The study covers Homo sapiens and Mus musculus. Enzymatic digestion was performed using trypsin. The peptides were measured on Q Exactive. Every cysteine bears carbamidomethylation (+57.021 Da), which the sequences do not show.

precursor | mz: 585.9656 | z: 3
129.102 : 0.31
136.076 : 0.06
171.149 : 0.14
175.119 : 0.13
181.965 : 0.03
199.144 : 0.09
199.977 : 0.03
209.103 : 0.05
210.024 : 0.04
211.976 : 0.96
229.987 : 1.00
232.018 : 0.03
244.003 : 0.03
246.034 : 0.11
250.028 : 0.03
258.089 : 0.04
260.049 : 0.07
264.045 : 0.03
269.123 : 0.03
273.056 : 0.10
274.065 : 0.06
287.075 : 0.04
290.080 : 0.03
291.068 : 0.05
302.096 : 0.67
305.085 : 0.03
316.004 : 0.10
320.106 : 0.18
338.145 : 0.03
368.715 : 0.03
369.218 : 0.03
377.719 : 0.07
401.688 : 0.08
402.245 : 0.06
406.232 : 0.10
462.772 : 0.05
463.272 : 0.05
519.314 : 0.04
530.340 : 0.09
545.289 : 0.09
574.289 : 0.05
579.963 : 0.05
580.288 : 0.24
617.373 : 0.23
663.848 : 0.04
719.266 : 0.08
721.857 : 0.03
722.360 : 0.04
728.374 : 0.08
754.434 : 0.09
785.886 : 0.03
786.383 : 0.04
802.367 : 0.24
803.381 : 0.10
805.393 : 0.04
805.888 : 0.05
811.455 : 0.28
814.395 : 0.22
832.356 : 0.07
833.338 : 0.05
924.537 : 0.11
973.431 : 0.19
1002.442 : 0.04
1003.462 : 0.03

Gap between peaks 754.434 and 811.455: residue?
gap=57.021; residue=glycine (G); residue mass=57.021

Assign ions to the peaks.
175.12 -> y1 +R | 402.25 -> y3 +NI | 530.34 -> y4 +K | 617.37 -> y5 +S | 754.43 -> y6 +H | 377.72 -> y6^2 | 811.46 -> y7 +G | 406.23 -> y7^2 | 924.54 -> y8 +L | 462.77 -> y8^2 | 519.31 -> y9^2 +L | 663.85 -> y11^2 +CE | 728.37 -> y12^2 +E | 785.89 -> y13^2 +D | 814.40 -> y14^2 +G | 719.27 -> b6 | 832.36 -> b7 +L | 368.72 -> y6-18^2 | 805.39 -> y14-18^2 | 805.89 -> y14-17^2 | 579.96 -> precursor-18^3 | 580.29 -> precursor-17^3 | 302.10 -> internal GDE | 463.27 -> y8^2 isotope | 786.38 -> y13^2 isotope

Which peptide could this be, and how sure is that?
KGDECELLGHSKNIR 99%

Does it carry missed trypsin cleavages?
2 found, after K1 and K12.

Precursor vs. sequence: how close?
From the calculated m/z, 585.9651, an error of +0.9 ppm follows.

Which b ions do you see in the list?
b6 and b7.